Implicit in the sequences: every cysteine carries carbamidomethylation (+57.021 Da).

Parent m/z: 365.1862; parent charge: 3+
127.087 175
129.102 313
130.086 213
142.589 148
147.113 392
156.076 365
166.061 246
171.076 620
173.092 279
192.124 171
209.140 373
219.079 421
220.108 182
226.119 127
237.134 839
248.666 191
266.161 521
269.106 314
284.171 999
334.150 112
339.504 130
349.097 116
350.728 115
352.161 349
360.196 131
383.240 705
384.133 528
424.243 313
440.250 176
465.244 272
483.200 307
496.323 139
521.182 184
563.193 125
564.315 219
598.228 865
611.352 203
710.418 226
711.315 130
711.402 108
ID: DMHVDIVHK, probability 99%
Bonds covered: 7 of 8
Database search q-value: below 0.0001
Protein: PR domain zinc finger protein 5-like (LOC113505466, A0A7E5WT64)
Residues: 422-430
Protein's organism: Trichoplusia ni
Precursor neutral mass: 1092.537 Da
Residues whose order the peaks leave open: D1-M2
Interpreted peaks: y1-H2O 129.102, y1-NH3 130.086, y2^2+ 142.589, y1 147.113, y3^2+ 192.124, int HV-CO 209.140, a2 219.079, int HV 237.134, y4^2+ 248.666, y2-H2O 266.161, int MH 269.106, y2 284.171, int HVD 352.161, y3 383.240, b3 384.133, y7^2+ 424.243, int HVDI 465.244, b4 483.200, y4 496.323, b5 598.228, y5 611.352, y6 710.418, b6 711.315

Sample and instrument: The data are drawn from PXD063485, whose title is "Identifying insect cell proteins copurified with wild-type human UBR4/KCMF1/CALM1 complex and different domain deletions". Sample: Trichoplusia ni. Experimental condition: strain: High Five cells; material: purified recombinant human UBR4/KCMF1/CALM1 complex with copurified insect proteins; extract: HisTrap affinity and size-exclusion purification. The peptides result from digestion with trypsin. Recorded with HCD fragmentation (instrument: Orbitrap Exploris 480).